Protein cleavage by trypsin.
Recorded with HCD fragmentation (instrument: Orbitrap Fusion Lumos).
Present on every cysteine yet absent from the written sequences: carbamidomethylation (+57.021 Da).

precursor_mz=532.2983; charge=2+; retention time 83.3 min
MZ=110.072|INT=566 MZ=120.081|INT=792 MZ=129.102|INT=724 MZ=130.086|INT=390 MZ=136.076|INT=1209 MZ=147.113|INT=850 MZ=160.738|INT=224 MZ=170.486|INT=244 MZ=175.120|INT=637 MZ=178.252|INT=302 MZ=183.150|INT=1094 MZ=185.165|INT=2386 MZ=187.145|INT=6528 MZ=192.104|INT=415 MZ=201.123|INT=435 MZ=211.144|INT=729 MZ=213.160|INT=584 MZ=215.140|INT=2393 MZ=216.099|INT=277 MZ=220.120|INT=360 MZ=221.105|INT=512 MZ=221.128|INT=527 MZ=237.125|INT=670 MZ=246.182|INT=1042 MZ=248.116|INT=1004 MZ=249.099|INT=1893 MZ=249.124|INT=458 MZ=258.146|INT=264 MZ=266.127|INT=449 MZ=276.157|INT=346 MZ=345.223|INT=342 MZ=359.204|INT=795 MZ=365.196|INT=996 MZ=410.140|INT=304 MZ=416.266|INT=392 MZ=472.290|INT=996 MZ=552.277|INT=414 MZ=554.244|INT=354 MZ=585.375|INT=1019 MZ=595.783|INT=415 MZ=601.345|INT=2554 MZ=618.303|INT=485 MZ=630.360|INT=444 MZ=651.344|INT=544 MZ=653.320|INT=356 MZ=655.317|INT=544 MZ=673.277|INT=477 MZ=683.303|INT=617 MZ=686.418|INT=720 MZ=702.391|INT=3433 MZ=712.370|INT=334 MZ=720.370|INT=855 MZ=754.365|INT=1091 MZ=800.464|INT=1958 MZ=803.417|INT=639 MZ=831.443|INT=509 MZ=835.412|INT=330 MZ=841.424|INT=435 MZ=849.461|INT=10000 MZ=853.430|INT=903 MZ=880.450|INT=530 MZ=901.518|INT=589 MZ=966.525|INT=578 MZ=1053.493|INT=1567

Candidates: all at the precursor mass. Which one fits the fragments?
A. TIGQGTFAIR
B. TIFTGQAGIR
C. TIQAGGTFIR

Choice B (TIFTGQAGIR).

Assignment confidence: 0.99
Ions assigned: 849.461 y8, 187.145 a2, 702.391 y7, 601.345 y6, 215.140 b2, 120.081 immonium F, 175.120 y1, 221.128 internal FT-CO, 831.443 y8-H2O, 249.124 internal FT, 416.266 y4, 345.223 y3